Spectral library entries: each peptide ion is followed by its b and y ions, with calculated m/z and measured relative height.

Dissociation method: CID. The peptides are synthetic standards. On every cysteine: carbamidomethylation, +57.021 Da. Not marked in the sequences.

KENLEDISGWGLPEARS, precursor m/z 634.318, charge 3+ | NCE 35
243.140 1 b(4) 2+
258.145 1 b(2)
262.151 1 y(2)
280.145 17 y(5) 2+
333.188 3 y(3)
336.687 4 y(6) 2+
365.174 1 b(6) 2+
365.198 1 y(7) 2+
372.188 1 b(3)
421.716 1 b(7) 2+
458.238 3 y(8) 2+
462.231 4 y(4)
465.232 1 b(8) 2+
485.272 3 b(4)
486.749 2 y(9) 2+
530.265 4 y(10) 2+
559.283 100 y(5)
586.783 24 b(10) 2+
586.807 24 y(11) 2+
614.314 3 b(5)
615.293 29 b(11) 2+
644.320 1 y(12) 2+
671.836 57 b(12) 2+
672.367 58 y(6)
708.841 1 y(13) 2+
720.362 1 b(13) 2+
729.341 26 b(6)
729.389 26 y(7)
765.383 1 y(14) 2+
784.883 2 b(14) 2+
820.402 3 b(15) 2+
842.425 6 b(7)
886.926 2 y(16) 2+
898.452 5 b(16) 2+
915.468 2 y(8)
929.457 2 b(8)
972.490 1 y(9)
986.479 4 b(9)
1059.522 1 y(10)
1172.558 2 b(10)
1172.606 2 y(11)
1229.580 3 b(11)
1287.633 1 y(12)
1342.664 6 b(12)

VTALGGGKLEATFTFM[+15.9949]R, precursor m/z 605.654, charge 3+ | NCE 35
175.119 1 y(1)
201.123 6 b(2)
235.115 1 y(3) 2+
272.160 5 b(3)
285.639 3 y(4) 2+
322.154 4 y(2)
359.173 9 y(5) 2+
385.245 18 b(4)
399.248 3 b(9) 2+
409.697 6 y(6) 2+
442.266 7 b(5)
445.215 3 y(7) 2+
463.769 5 b(10) 2+
469.223 26 y(3)
499.287 17 b(6)
509.737 2 y(8) 2+
549.811 17 b(12) 2+
556.309 4 b(7)
570.270 57 y(4)
623.346 13 b(13) 2+
630.326 2 y(10) 2+
658.837 6 y(11) 2+
673.869 26 b(14) 2+
684.404 5 b(8)
687.348 25 y(12) 2+
715.858 100 y(13) 2+
717.339 51 y(5)
747.404 2 b(15) 2+
772.401 27 y(14) 2+
797.488 4 b(9)
807.919 73 y(15) 2+
818.387 12 y(6)
820.921 4 b(16) 2+
858.443 9 y(16) 2+
889.424 6 y(7)
926.531 7 b(10)
997.568 7 b(11)
1018.466 1 y(8)
1098.615 5 b(12)
1131.550 1 y(9)
1245.684 1 b(13)

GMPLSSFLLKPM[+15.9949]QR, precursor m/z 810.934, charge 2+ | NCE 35
286.122 1 b(3)
303.178 1 y(2)
399.206 2 b(4)
450.213 1 y(3)
451.268 1 y(7) 2+
486.238 3 b(5)
524.802 1 y(8) 2+
547.266 59 y(4)
568.318 3 y(9) 2+
573.270 2 b(6)
586.331 1 b(11) 2+
611.834 19 y(10) 2+
668.376 2 y(11) 2+
675.361 40 y(5)
716.903 100 y(12) 2+
720.339 9 b(7)
782.423 4 y(13) 2+
788.445 33 y(6)
833.423 10 b(8)
901.529 21 y(7)
946.507 20 b(9)
1048.597 12 y(8)
1074.602 7 b(10)
1135.629 11 y(9)
1171.654 1 b(11)
1222.661 10 y(10)
1318.690 1 b(12)
1335.745 2 y(11)
1432.798 2 y(12)
1446.748 1 b(13)

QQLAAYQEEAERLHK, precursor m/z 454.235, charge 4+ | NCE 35
147.113 1 y(1)
185.124 1 y(4) 3+
199.132 1 y(3) 2+
228.138 1 y(5) 3+
257.124 2 b(2)
277.182 1 y(4) 2+
284.172 1 y(2)
337.845 10 y(8) 3+
370.208 2 b(3)
377.222 4 y(6) 2+
380.532 18 y(9) 3+
397.256 4 y(3)
434.886 56 y(10) 3+
441.246 9 b(4)
441.743 19 y(7) 2+
458.565 3 y(11) 3+
482.244 17 y(12) 3+
506.265 61 y(8) 2+
512.283 48 b(5)
519.939 18 y(13) 3+
553.357 5 y(4)
562.625 20 y(14) 3+
570.294 100 y(9) 2+
651.826 20 y(10) 2+
675.346 9 b(6)
682.399 1 y(5)
687.344 7 y(11) 2+
709.339 1 b(12) 2+
722.863 1 y(12) 2+
753.437 1 y(6)
765.881 1 b(13) 2+
779.405 1 y(13) 2+
803.405 1 b(7)
834.410 1 b(14) 2+
882.479 1 y(7)
932.447 1 b(8)
1011.522 1 y(8)
1061.490 1 b(9)

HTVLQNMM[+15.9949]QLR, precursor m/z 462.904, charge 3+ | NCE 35
175.119 20 y(1)
208.634 1 y(3) 2+
226.137 4 b(4) 2+
239.114 2 b(2)
282.152 9 y(4) 2+
288.203 14 y(2)
290.166 29 b(5) 2+
338.182 15 b(3)
347.672 54 y(5) 2+
404.694 32 y(6) 2+
412.708 41 b(7) 2+
416.262 35 y(3)
451.266 100 b(4)
468.723 7 y(7) 2+
486.225 9 b(8) 2+
525.265 2 y(8) 2+
550.255 7 b(9) 2+
563.297 86 y(4)
574.799 1 y(9) 2+
579.325 23 b(5)
606.797 23 b(10) 2+
625.323 1 y(10) 2+
693.368 54 b(6)
694.337 41 y(5)
808.380 19 y(6)
824.408 6 b(7)
936.439 1 y(7)
971.444 1 b(8)
1099.502 1 b(9)

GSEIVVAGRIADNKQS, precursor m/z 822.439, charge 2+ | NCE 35
234.108 1 y(2)
274.103 3 b(3)
362.203 3 y(3)
387.187 7 b(4)
435.246 1 b(9) 2+
466.251 1 y(8) 2+
476.246 20 y(4)
486.256 11 b(5)
527.306 1 b(11) 2+
530.281 1 y(10) 2+
579.815 3 y(11) 2+
585.324 5 b(6)
591.273 9 y(5)
629.349 5 y(12) 2+
656.361 5 b(7)
662.310 7 y(6)
685.891 7 y(13) 2+
705.889 5 b(14) 2+
713.383 1 b(8)
750.412 2 y(14) 2+
769.918 100 b(15) 2+
775.394 5 y(7)
793.928 4 y(15) 2+
869.484 16 b(9)
931.496 4 y(8)
982.568 20 b(10)
988.517 36 y(9)
1053.605 44 b(11)
1059.554 36 y(10)
1158.623 30 y(11)
1168.632 83 b(12)
1257.691 11 y(12)
1282.675 16 b(13)
1370.775 1 y(13)
1410.770 23 b(14)
1499.818 1 y(14)

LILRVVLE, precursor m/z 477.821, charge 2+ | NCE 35
148.060 13 y(1)
227.175 18 b(2)
261.145 56 y(2)
298.218 1 b(5) 2+
308.195 1 y(5) 2+
340.259 2 b(3)
347.752 5 b(6) 2+
360.213 3 y(3)
364.737 1 y(6) 2+
404.294 18 b(7) 2+
421.279 2 y(7) 2+
459.281 4 y(4)
496.361 4 b(4)
595.429 7 b(5)
615.382 6 y(5)
694.497 100 b(6)
728.466 67 y(6)
807.581 59 b(7)
841.551 1 y(7)

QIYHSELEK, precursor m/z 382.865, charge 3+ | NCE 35
138.581 1 y(2) 2+
147.113 3 y(1)
195.123 1 y(3) 2+
242.150 17 b(2)
271.640 1 b(4) 2+
276.155 2 y(2)
303.161 2 y(5) 2+
315.156 2 b(5) 2+
371.690 16 y(6) 2+
389.239 5 y(3)
405.213 1 b(3)
453.222 100 y(7) 2+
542.272 1 b(4)
605.314 2 y(5)
629.304 1 b(5)
742.373 1 y(6)
871.431 1 b(7)

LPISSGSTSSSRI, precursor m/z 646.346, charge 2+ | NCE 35
211.144 9 b(2)
288.203 1 y(2)
324.228 6 b(3)
369.193 33 y(7) 2+
375.235 3 y(3)
411.260 4 b(4)
441.220 1 y(9) 2+
462.267 15 y(4)
484.736 1 y(10) 2+
498.292 7 b(5)
541.278 5 y(11) 2+
549.299 9 y(5)
555.314 2 b(6)
580.799 28 b(12) 2+
589.804 100 y(12) 2+
650.347 3 y(6)
737.379 11 y(7)
743.393 1 b(8)
794.400 52 y(8)
830.425 1 b(9)
881.432 33 y(9)
917.457 1 b(10)
968.464 69 y(10)
1004.490 1 b(11)
1081.548 22 y(11)
1160.591 1 b(12)
1178.601 3 y(12)

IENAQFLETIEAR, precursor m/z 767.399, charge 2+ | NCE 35
243.134 6 b(2)
246.156 11 y(2)
357.177 10 b(3)
375.199 34 y(3)
416.232 1 y(7) 2+
428.214 12 b(4)
488.283 19 y(4)
489.766 1 y(8) 2+
553.796 2 y(9) 2+
556.273 18 b(5)
589.314 51 y(10) 2+
589.330 51 y(5)
646.336 13 y(11) 2+
703.341 22 b(6)
710.857 4 y(12) 2+
718.373 66 y(6)
816.425 13 b(7)
831.457 75 y(7)
945.468 14 b(8)
978.525 100 y(8)
1046.515 8 b(9)
1106.584 52 y(9)
1159.599 12 b(10)
1177.621 18 y(10)
1288.642 9 b(11)
1291.664 26 y(11)
1359.679 5 b(12)
1420.707 1 y(12)

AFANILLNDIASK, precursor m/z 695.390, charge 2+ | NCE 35
219.113 3 b(2)
234.145 4 y(2)
290.150 3 b(3)
305.182 10 y(3)
324.172 1 y(6) 2+
404.193 6 b(4)
418.266 5 y(4)
437.256 1 y(8) 2+
493.798 1 y(9) 2+
517.277 29 b(5)
533.293 9 y(5)
550.819 1 y(10) 2+
586.338 7 y(11) 2+
630.361 17 b(6)
647.336 44 y(6)
659.872 2 y(12) 2+
743.445 12 b(7)
760.420 58 y(7)
857.488 4 b(8)
873.504 100 y(8)
972.515 4 b(9)
986.588 13 y(9)
1085.599 10 b(10)
1100.631 12 y(10)
1156.636 10 b(11)
1171.668 10 y(11)
1243.668 4 b(12)
1318.737 1 y(12)

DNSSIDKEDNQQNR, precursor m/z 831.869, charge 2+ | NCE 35
289.162 2 y(2)
317.109 1 b(3)
380.677 1 b(7) 2+
404.141 1 b(4)
417.220 3 y(3)
445.199 1 b(8) 2+
452.199 1 y(7) 2+
516.247 3 y(8) 2+
517.225 2 b(5)
545.279 4 y(4)
573.760 3 y(9) 2+
623.763 1 b(11) 2+
630.302 5 y(10) 2+
632.252 5 b(6)
659.322 33 y(5)
673.818 8 y(11) 2+
717.334 15 y(12) 2+
760.347 2 b(7)
774.349 100 y(6)
774.356 100 y(13) 2+
889.390 8 b(8)
903.391 25 y(7)
1004.417 20 b(9)
1031.486 28 y(8)
1118.460 2 b(10)
1146.513 27 y(9)
1246.518 1 b(11)
1259.597 4 y(10)
1346.630 2 y(11)
1374.577 1 b(12)
1433.661 1 y(12)
1488.620 1 b(13)

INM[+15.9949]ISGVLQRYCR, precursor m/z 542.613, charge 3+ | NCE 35
175.119 1 y(1)
228.134 9 b(2)
327.661 1 y(4) 2+
335.150 1 y(2)
375.170 13 b(3)
391.690 2 y(5) 2+
448.232 5 y(6) 2+
488.254 8 b(4)
498.213 4 y(3)
526.277 18 y(8) 2+
569.793 64 y(9) 2+
575.286 3 b(5)
626.335 39 y(10) 2+
632.307 1 b(6)
646.345 1 b(11) 2+
654.314 1 y(4)
699.853 100 y(11) 2+
726.360 2 b(12) 2+
731.376 1 b(7)
756.874 50 y(12) 2+
782.373 1 y(5)
844.460 1 b(8)
895.457 1 y(6)
972.518 1 b(9)
1251.663 1 y(10)

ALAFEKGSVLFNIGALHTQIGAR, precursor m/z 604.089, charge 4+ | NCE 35
175.119 1 y(1)
185.128 6 b(2)
246.156 1 y(2)
256.166 4 b(3)
261.480 2 y(7) 3+
299.175 1 y(8) 3+
303.178 1 y(3)
323.188 1 y(6) 2+
341.861 1 y(10) 3+
359.200 1 b(7) 2+
391.717 3 y(7) 2+
403.234 2 b(4)
416.262 2 y(4)
417.570 3 y(12) 3+
448.259 6 y(8) 2+
452.250 7 b(9) 2+
466.593 24 y(13) 3+
483.778 10 y(9) 2+
504.288 15 y(14) 3+
508.792 24 b(10) 2+
512.288 100 y(10) 2+
532.277 5 b(5)
537.311 6 y(15) 3+
544.320 1 y(5)
566.321 5 y(16) 3+
568.830 24 y(11) 2+
582.327 29 b(11) 2+
585.328 32 y(17) 3+
590.330 41 b(17) 3+
625.852 76 y(12) 2+
628.027 5 y(18) 3+
639.348 14 b(12) 2+
645.368 2 y(6)
660.372 5 b(6)
666.698 2 b(19) 3+
695.890 66 b(13) 2+
699.386 65 y(13) 2+
704.393 4 b(20) 3+
717.393 4 b(7)
720.064 32 y(20) 3+
723.400 3 b(21) 3+
724.401 8 b(14) 2+
747.079 5 b(22) 3+
755.928 16 y(14) 2+
759.919 3 b(15) 2+
781.438 2 y(22) 3+
782.427 3 y(7)
804.425 5 b(8)
805.462 5 y(15) 2+
816.461 2 b(16) 2+
848.978 1 y(16) 2+
877.489 3 y(17) 2+
884.991 1 b(17) 2+
895.511 1 y(8)
903.493 18 b(9)
941.536 1 y(18) 2+
966.548 1 y(9)
999.544 1 b(19) 2+
1016.578 13 b(10)
1023.569 1 y(10)
1056.086 1 b(20) 2+
1079.592 1 y(20) 2+
1084.597 1 b(21) 2+
1136.653 1 y(11)
1163.646 3 b(11)
1171.653 1 y(22) 2+
1277.689 2 b(12)